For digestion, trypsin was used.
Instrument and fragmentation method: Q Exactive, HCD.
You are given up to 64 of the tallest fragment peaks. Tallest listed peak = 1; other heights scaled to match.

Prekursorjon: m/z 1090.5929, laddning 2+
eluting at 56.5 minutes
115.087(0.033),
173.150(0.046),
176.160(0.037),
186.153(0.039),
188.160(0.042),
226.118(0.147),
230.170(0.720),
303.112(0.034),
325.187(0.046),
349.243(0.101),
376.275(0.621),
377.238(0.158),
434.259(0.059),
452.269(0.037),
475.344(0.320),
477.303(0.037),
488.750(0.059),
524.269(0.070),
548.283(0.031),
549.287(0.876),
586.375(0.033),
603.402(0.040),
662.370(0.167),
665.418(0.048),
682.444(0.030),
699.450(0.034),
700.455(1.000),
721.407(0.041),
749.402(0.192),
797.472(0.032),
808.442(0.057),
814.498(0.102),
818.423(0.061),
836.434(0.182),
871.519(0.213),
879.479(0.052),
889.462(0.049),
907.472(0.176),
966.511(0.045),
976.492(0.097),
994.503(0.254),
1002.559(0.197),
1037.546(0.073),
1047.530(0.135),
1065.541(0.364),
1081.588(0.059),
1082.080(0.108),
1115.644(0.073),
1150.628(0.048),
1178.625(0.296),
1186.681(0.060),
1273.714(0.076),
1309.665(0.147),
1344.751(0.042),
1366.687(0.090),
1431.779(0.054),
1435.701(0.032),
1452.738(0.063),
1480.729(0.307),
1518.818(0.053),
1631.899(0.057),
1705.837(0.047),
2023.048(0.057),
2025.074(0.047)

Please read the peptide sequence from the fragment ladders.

The precursor at m/z 1090.5929, charge 2+, has a neutral mass of 2179.171 Da.

Reading the y ions from the C-terminus, with water plus a proton (19.018) as the start:
y1 376.275: +357.257 = K(+229.16)
y2 475.344: +99.069 = V
y3 603.402: +128.058 = Q
y4 700.455: +97.053 = P
y5 814.498: +114.043 = N
y6 871.519: +57.021 = G
y7 1002.559: +131.040 = M
y8 1115.644: +113.085 = L/I
y9 1186.681: +71.037 = A
y10 1273.714: +87.033 = S
y11 1344.751: +71.037 = A
y12 1431.779: +87.028 = S
y13 1518.818: +87.039 = S
y14 1631.899: +113.081 = L/I
From the end of the y ladder to the whole peptide (MH+): 548.28 = a gap, left open

Stepping through the b ions from the N-terminus, beginning from a proton (1.007):
b1 377.238: +376.231 = F with the terminal +229.16
b2 434.259: +57.021 = G
b3 549.287: +115.028 = D
b4 662.370: +113.083 = L/I
b5 749.402: +87.032 = S
b6 836.434: +87.032 = S
b7 907.472: +71.038 = A
b8 994.503: +87.031 = S
b9 1065.541: +71.038 = A
b10 1178.625: +113.084 = L/I
b11 1309.665: +131.040 = M
b12 1366.687: +57.022 = G
b13 1480.729: +114.042 = N
b15 1705.837: +225.108 = a gap consistent with P + Q
(MH+ - H2O) less the final b ion: 456.33 = a gap consistent with K(+229.16) + V

It matches [+229.1629]-FGDLSSASAIMGNPQVK[+229.1629], which is 2179.171 Da by calculation. The ladders do not distinguish L from I.

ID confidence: 99%
Annotation: 226.118 internal PQ, 230.170 intact tag, 303.112 internal MGN, 325.187 internal PQV, 349.243 a1, 376.275 y1, 377.238 b1, 434.259 b2, 475.344 y2, 549.287 b3, 586.375 y3-NH3, 603.402 y3, 662.370 b4, 682.444 y4-H2O, 700.455 y4, 721.407 a5, 749.402 b5, 797.472 y5-NH3, 808.442 a6, 814.498 y5, 818.423 b6-H2O, 836.434 b6, 871.519 y6, 879.479 a7, 889.462 b7-H2O, 907.472 b7, 966.511 a8, 976.492 b8-H2O, 994.503 b8, 1002.559 y7, 1037.546 a9, 1047.530 b9-H2O, 1065.541 b9, 1081.588 parent-H2O++, 1082.080 parent-NH3++, 1115.644 y8, 1150.628 a10, 1178.625 b10, 1186.681 y9, 1273.714 y10, 1309.665 b11, 1344.751 y11, 1366.687 b12, 1431.779 y12, 1452.738 a13, 1480.729 b13, 1518.818 y13, 1631.899 y14, 1705.837 b15